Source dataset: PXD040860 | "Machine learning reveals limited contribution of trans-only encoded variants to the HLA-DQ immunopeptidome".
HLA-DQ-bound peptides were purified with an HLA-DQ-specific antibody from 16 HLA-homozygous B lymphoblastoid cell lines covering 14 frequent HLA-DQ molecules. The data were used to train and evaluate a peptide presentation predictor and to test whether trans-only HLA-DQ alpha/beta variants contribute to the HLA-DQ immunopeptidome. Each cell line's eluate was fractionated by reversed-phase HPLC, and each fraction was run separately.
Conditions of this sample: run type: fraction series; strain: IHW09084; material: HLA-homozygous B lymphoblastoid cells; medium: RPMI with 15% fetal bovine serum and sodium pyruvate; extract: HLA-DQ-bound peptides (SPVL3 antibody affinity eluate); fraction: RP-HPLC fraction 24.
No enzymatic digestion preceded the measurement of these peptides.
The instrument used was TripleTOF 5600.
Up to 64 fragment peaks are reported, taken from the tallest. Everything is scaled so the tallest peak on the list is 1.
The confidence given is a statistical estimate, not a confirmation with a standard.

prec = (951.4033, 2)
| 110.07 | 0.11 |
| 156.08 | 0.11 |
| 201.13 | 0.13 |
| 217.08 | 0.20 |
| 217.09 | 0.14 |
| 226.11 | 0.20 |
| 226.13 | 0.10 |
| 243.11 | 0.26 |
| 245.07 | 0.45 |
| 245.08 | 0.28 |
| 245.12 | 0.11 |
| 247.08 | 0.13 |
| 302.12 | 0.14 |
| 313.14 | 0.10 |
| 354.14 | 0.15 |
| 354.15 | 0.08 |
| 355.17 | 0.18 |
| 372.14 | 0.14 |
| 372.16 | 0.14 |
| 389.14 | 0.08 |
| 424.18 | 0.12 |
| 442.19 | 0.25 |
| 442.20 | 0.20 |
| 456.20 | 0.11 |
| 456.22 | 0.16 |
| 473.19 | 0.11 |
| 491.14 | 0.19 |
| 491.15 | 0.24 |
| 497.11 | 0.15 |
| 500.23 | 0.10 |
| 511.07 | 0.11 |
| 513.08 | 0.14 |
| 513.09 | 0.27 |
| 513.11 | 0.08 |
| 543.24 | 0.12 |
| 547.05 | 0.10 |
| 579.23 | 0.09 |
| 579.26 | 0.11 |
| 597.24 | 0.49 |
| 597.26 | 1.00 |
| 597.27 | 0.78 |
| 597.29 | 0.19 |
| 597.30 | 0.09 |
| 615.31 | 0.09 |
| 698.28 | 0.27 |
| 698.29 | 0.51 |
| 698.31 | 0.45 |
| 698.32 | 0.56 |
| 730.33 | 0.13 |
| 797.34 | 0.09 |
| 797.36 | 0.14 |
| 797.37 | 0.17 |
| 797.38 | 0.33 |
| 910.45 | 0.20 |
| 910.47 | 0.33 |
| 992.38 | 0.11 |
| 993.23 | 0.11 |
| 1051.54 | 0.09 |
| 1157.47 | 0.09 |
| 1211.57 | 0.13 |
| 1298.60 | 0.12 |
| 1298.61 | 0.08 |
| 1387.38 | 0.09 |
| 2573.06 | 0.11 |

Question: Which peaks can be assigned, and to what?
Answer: 156.08 -> y1 +H | 243.11 -> y2 +S | 597.27 -> y5 +PQE | 698.31 -> y6 +T | 797.38 -> y7 +V | 910.47 -> y8 +L | 1211.57 -> y10 +DW | 1298.60 -> y11 +S | 245.07 -> b2 +DE | 491.15 -> b4 +MD | 992.38 -> b8 | 354.14 -> y3-H2O | 579.26 -> y5-H2O | 597.29 -> y10-H2O++ | 217.08 -> a2 | 110.07 -> imm. H

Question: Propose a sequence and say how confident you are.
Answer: DEMDLSDWLVTPQESH (high, 90%)

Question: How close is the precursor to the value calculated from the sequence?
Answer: By calculation the m/z is 951.4147, which means an error of -12.0 ppm.

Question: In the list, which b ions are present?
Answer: b2, b4 and b8.

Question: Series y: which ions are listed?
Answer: y1, y2, y5, y6, y7, y8, y10 and y11.

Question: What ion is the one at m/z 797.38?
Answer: m/z 797.38 is due to y7, that is, the last 7 residues (VTPQESH), charge 1+.